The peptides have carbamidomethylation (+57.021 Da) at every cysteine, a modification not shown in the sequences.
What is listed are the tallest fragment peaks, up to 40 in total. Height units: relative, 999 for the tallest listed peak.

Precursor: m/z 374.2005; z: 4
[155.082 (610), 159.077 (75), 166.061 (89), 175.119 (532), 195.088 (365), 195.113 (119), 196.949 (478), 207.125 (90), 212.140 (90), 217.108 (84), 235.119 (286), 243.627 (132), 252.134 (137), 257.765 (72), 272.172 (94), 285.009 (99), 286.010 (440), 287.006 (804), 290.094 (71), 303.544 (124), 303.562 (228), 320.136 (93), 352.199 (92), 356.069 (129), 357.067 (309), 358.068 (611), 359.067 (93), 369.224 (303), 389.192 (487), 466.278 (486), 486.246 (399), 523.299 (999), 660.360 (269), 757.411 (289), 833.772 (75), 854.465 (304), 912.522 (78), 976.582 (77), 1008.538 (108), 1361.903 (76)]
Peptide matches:
1. GPPPHGPPPHGPPPR	99%
Modified residues: none | Chemical formula: C69H100N22O16 | Monoisotopic mass: 1492.7688 Da | Precursor error: +2.8 ppm | Bond coverage: 11 of 14 | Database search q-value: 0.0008 | Order not shown by the fragments: G1-P2, P4-H5, G6-P7
Assigned peaks:
- b2, 155.08
- y1, 175.12
- internal HG, 195.09
- internal PP, 195.11
- internal PH-CO, 207.13
- internal PH, 235.12
- b5++, 243.63
- b3, 252.13
- y2, 272.17
- y3-NH3, 352.20
- y3, 369.22
- internal PPHG, 389.19
- y4, 466.28
- b5, 486.25
- y5, 523.30
- y6, 660.36
- y7, 757.41
- y8, 854.47
- y10, 1008.54

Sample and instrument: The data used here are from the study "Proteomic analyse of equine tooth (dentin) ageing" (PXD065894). Material from Equus caballus was analysed. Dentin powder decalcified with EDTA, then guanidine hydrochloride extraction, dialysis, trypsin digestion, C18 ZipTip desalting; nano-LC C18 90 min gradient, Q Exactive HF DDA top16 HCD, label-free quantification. Sample details: material: dentin. Protein digestion was performed with trypsin. Acquisition instrument: Q Exactive HF.